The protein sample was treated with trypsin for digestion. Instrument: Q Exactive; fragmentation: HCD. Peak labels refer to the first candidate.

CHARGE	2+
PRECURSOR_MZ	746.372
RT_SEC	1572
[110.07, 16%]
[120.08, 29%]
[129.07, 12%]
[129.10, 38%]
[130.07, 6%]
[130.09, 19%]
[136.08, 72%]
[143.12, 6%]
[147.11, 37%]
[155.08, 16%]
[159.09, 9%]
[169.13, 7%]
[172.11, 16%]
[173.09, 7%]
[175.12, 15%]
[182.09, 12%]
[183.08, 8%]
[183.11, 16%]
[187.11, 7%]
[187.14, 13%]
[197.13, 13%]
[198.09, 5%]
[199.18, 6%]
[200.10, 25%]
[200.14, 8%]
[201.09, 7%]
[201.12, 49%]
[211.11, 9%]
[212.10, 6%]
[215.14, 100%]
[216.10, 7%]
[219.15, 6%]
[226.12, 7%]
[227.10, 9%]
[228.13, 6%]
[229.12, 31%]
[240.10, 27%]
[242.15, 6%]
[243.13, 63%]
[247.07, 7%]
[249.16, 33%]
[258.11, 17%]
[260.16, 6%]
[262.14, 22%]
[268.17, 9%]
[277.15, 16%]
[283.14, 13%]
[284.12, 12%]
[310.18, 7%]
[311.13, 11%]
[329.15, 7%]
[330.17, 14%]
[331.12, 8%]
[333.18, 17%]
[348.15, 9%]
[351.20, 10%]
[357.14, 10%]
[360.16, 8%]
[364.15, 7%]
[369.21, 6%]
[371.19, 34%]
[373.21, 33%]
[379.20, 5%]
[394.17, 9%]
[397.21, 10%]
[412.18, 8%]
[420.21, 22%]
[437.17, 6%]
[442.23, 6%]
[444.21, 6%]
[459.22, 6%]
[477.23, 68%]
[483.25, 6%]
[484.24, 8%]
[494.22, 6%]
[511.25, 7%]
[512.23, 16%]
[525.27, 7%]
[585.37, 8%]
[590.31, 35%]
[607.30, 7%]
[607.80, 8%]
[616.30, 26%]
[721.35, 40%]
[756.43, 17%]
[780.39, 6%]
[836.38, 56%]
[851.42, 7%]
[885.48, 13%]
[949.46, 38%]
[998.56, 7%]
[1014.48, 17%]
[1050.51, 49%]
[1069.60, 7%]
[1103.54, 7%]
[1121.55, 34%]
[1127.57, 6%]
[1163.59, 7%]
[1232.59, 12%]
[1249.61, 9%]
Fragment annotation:
129.10 y1-H2O
130.09 y1-NH3
147.11 y1
155.08 internal AT-H2O
172.11 internal QA-CO
173.09 internal AT
198.09 internal GSA-H2O
200.10 internal QA
201.12 internal LD-CO
215.14 a2
216.10 internal GSA
229.12 internal LD
240.10 internal EQ-H2O
243.13 b2
247.07 internal DM
258.11 internal EQ
262.14 y2
311.13 internal EQA-H2O
329.15 internal EQA
330.17 internal TLD
331.12 internal GSAD
333.18 y3
360.16 internal LDM
371.19 b3
420.21 y4
442.23 b4
459.22 y5-H2O
477.23 y5
525.27 b5-H2O
590.31 y6
616.30 y12-H2O++
721.35 y7
836.38 y8
949.46 y9
1050.51 y10
1103.54 y11-H2O
1121.55 y11
1232.59 y12-NH3
1249.61 y12
Plausible peptides: {"LEQATLDMLGSADK": "99%"}
Modified residues: none
Share of listed intensity explained: 60%
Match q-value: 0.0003
Precursor neutral mass: 1490.729 Da